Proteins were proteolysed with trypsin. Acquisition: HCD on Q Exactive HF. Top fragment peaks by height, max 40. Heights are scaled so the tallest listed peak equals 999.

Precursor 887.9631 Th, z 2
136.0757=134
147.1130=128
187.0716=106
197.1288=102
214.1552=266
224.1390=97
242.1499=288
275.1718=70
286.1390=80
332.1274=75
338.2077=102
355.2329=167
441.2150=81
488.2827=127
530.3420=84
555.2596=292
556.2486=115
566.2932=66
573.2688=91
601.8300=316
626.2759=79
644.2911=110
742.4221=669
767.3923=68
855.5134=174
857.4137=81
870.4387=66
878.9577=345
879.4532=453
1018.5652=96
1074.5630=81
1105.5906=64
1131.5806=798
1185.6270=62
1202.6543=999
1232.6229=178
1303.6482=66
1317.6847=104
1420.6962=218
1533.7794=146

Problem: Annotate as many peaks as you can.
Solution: {"y1": 147.1130, "y2": 275.1718, "y4": 530.3420, "y6": 742.4221, "y7": 855.5134, "y8": 1018.5652, "y9": 1105.5906, "y10": 1202.6543, "y10++": 601.8300, "y11": 1317.6847, "y12": 1420.6962, "y13": 1533.7794, "y13++": 767.3923, "b2": 242.1499, "b3": 355.2329, "b5": 573.2688, "y10-NH3": 1185.6270, "b2-H2O": 224.1390, "b3-NH3": 338.2077, "b4-NH3": 441.2150, "b5-H2O": 555.2596, "b5-NH3": 556.2486, "a2": 214.1552, "parent-H2O++": 878.9577, "parent-NH3++": 879.4532, "ICD internal": 332.1274, "immonium Y": 136.0757}

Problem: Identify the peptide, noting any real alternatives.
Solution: QLICDPSYIPDRVQK
Match probability: 99%